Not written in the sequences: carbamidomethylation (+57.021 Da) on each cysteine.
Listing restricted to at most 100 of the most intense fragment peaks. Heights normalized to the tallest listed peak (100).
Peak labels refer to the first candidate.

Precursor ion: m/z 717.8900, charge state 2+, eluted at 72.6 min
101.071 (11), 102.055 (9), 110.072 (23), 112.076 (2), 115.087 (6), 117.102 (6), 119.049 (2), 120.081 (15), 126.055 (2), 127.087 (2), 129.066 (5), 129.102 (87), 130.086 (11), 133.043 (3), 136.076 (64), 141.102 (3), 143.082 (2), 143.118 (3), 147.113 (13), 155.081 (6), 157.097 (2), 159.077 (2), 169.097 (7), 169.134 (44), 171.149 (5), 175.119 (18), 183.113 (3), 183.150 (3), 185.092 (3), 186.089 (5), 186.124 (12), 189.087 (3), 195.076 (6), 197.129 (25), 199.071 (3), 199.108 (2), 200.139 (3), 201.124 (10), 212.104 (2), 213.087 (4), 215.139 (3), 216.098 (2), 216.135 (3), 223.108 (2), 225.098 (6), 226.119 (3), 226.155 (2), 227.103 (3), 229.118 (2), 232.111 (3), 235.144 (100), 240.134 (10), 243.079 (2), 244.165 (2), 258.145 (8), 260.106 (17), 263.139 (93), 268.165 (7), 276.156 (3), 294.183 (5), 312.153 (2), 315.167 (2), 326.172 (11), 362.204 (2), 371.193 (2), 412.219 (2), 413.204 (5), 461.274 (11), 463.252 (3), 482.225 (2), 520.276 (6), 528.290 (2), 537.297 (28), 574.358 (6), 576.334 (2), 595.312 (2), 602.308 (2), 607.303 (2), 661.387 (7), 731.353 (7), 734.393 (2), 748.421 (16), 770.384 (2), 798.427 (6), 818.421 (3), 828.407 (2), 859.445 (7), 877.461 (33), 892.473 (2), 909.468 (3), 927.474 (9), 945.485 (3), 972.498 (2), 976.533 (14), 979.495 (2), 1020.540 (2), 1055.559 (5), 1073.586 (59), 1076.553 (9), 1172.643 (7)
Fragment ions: y1 +K 147.113; y2 +E 276.156; y4 +GK 461.274; y5 +L 574.358; y6 +S 661.387; y7 +S 748.421; y8 +E 877.461; y9 +V 976.533; y10 +P 1073.586; y10^2 537.297; y11 +V 1172.643; b2 +YV 263.139; b3 +V 362.204; y1-H2O 129.102; y1-NH3 130.086; y2-H2O 258.145; y8-H2O 859.445; y10-H2O^2 528.290; a2 235.144; VP-CO internal 169.134; SL-H2O internal 183.113; GK internal 186.124; VP internal 197.129; SL internal 201.124; VE internal 229.118; GKE internal 315.167; PVE internal 326.172; PVES internal 413.204; imm. E 102.055; imm. Y 136.076
Possible identities:
* YVVPVESSLGKEK (good, 90%)
Formula: C65H107N15O21
Theoretical neutral mass: 1433.7766 Da
Share of listed intensity explained: 69%
Measured neutral mass: 1433.765 Da

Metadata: Taxonomy: Homo sapiens. Experimental condition: material: peripheral blood mononuclear cells; treatment: inflammatory stimulation; extract: cytoplasmic protein fraction; method: Q Exactive, shotgun LC-MS/MS. Digestion of the proteins employed trypsin. Fragment ions were generated by HCD.